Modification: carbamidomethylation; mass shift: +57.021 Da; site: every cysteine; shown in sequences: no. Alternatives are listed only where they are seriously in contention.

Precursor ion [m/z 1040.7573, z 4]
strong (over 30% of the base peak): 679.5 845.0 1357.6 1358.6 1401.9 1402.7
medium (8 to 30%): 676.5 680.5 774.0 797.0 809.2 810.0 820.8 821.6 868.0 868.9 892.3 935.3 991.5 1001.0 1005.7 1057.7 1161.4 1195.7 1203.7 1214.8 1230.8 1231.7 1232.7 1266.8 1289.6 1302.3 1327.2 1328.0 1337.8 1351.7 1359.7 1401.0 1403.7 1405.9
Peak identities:
991.5 → y9
1203.7 → y11
1357.6 → y13
679.5 → y13++
1214.8 → y24++
774.0 → b19+++
1195.7 → b20++
1266.8 → b22++
845.0 → b22+++
1302.3 → b23++
1337.8 → b24++
892.3 → b24+++
1401.9 → b25++
935.3 → b25+++
1358.6 → y13 isotope
Rank 1: R[+6.0201]VDIDEFDENK[+4.0251]FVDEQEEAAAAAAEPGPDPSEVDGLLR[+6.0201] (strong, 90%)
Modifications: a heavy SILAC label on R1, a SILAC label on K11 and a heavy SILAC label on R38 | Elemental formula: C165[13C]12H267[2H]4N47O68 | Mass error: +3.7 ppm | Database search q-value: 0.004 | Source protein: Actin-related protein 2/3 complex subunit 5-like protein (ARPC5L, Q9BPX5) | Protein positions: 12-49 | Order taken from the database: R1-D14, E15-A19, P26-G27, P28-D29, P30-R38

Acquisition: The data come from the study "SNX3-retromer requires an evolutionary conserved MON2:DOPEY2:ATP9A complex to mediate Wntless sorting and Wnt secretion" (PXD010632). Sample origin: Homo sapiens. SILAC-labelled (light/medium/heavy) RPE-1 cells lysed in NP40 buffer; GFP nanotrap immunoisolation; pooled beads eluted in LDS buffer; SDS-PAGE separation; LC-MS/MS on LTQ Orbitrap Velos. Experimental condition: strain: RPE-1; material: cell lysate; extract: GFP nanotrap immunoprecipitation; silac channels: GFP (light), GFP-SNX3 (medium), GFP-SNX12 (heavy). Protein cleavage by trypsin. The instrument in this experiment was LTQ Orbitrap Velos; ions were fragmented by CID. Fragment masses are of low resolution, good to about 0.5 m/z.